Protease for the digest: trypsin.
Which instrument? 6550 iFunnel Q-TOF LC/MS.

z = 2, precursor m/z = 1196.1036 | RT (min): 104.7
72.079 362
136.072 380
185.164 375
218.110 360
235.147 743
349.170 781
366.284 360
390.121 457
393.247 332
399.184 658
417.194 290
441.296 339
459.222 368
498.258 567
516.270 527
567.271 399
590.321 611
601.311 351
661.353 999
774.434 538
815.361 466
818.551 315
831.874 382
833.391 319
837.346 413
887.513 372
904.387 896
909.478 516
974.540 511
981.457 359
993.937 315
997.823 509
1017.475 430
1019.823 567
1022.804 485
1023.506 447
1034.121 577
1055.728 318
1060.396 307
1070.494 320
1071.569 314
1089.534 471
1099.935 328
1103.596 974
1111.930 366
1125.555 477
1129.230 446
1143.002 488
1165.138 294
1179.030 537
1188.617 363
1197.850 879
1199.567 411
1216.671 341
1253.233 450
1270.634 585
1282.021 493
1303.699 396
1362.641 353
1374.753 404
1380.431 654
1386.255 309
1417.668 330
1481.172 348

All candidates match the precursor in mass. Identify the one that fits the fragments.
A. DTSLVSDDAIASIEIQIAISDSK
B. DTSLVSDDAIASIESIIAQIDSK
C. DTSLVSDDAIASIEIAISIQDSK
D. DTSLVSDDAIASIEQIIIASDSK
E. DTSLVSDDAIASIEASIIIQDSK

B = DTSLVSDDAIASIESIIAQIDSK. Counting the matched b and y ions gives 11 for A, 15 for B, 12 for C, 11 for D and 12 for E.

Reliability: 99%
Annotation:
mz,ion
72.08,Imm-V
349.17,y3
399.18,b4-H2O
417.19,b4
498.26,b5-H2O
516.27,b5
590.32,y5
661.35,y6
774.43,y7
887.51,y8
904.39,b9
974.54,y9
1017.48,b10
1070.49,b11-H2O
1103.60,y10
1216.67,y11
1270.63,b13-H2O
1303.70,y12
1374.75,y13
1417.67,b14